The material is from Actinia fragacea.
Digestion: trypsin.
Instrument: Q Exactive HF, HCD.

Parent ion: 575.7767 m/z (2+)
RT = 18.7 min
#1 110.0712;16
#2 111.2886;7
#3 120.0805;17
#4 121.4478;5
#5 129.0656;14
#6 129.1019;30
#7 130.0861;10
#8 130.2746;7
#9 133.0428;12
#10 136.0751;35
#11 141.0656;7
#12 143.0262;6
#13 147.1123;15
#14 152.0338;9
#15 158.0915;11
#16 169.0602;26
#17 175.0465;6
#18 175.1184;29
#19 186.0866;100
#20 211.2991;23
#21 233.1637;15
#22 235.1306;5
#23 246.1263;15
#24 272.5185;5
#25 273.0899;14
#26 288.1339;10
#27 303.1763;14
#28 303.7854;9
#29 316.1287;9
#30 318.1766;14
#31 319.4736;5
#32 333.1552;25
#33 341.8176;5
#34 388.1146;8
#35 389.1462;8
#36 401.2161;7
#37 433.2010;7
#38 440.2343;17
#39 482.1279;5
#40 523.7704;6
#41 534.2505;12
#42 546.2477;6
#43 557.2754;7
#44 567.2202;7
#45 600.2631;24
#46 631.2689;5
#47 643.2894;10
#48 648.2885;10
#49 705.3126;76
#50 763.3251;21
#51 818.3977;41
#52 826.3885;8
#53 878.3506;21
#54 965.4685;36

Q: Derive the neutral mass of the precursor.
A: 1149.539 Da, which is the difference m/z − 1.00728 multiplied by 2.

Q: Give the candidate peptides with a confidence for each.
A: GQFLGNTDGNK
Reliability: confident, 99%

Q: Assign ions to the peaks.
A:
147.1123  y1
318.1766  y3
433.2010  y4
534.2505  y5
648.2885  y6
705.3126  y7
818.3977  y8
965.4685  y9
186.0866  b2
333.1552  b3
129.1019  y1-H2O
130.0861  y1-NH3
631.2689  y6-NH3
169.0602  b2-NH3
316.1287  b3-NH3
158.0915  a2
120.0805  imm. F